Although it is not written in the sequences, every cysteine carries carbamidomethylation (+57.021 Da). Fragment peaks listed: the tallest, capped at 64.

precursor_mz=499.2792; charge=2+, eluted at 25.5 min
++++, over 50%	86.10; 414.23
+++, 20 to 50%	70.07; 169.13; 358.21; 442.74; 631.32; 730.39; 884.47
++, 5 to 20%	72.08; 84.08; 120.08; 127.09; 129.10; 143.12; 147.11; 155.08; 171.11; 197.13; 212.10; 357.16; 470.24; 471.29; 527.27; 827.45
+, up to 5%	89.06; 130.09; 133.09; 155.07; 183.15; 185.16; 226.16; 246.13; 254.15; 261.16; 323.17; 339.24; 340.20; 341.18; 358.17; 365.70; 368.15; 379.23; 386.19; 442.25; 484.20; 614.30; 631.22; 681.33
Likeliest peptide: IGPVCLPNK
Match confidence: very strong, 99%
Chemical formula: C44H76N12O12S
Precursor mass error: +1.2 ppm
Bond coverage: 8 of 8
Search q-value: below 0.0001
Taxon: Nezara viridula
Annotated peaks: imm(P) at 70.07, imm(V) at 72.08, imm(K-NH3) at 84.08, imm(L/I) at 86.10, int(GP-CO) at 127.09, y1-H2O at 129.10, y1-NH3 at 130.09, a2 at 143.12, y1 at 147.11, int(GP) at 155.08, int(PV-CO) at 169.13, b2 at 171.11, int(PV) at 197.13, int(PN) at 212.10, int(GPV) at 254.15, y2 at 261.16, y3-H2O at 340.20, y3-NH3 at 341.18, int(PVC) at 357.16, y3 at 358.21, y6(2+) at 365.70, y7(2+) at 414.23, y8(2+) at 442.74, int(PVCL) at 470.24, y4 at 471.29, b5 at 527.27, y5-NH3 at 614.30, y5 at 631.32, y6 at 730.39, y7 at 827.45, y8 at 884.47

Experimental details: The analysed material came from Nezara viridula. Protease: trypsin. Data were collected on Q Exactive Plus.